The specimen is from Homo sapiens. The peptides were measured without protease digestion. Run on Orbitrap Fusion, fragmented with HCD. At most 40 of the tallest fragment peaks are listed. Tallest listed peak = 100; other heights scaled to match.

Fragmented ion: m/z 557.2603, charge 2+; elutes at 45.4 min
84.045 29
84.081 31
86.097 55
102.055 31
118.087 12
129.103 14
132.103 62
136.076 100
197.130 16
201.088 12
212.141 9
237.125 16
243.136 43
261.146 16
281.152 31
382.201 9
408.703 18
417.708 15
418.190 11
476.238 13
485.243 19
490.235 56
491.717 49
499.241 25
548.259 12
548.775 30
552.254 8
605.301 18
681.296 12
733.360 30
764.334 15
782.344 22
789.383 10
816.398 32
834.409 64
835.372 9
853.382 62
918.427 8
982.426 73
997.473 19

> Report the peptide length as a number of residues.
Residue count: 9.

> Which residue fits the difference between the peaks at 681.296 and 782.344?
Spacing 101.048 -> threonine (T), residue mass 101.048.

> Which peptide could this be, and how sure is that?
{"KM[Oxidation]FEETAEL": "near certain"}

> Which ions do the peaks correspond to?
132.103,y1
261.146,y2
552.254,b4
681.296,b5
782.344,b6
853.382,b7
982.426,b8
491.717,b8 2+
243.136,y2-H2O
212.141,b2-CH4SO
764.334,b6-H2O
789.383,b7-CH4SO
835.372,b7-H2O
418.190,b7-H2O 2+
918.427,b8-CH4SO
548.259,precursor-H2O 2+
201.088,int. AE
84.045,E-H2O immonium
84.081,K-NH3 immonium
86.097,L/I immonium
102.055,E immonium
Apparently also in the isolation window: KM[Oxidation]SELQTYV, 2+, precursor 557.78. Ions: y1 118.087, y2 281.152, y3 382.201, b5 605.301, b6 733.360, b7 834.409, b8 997.473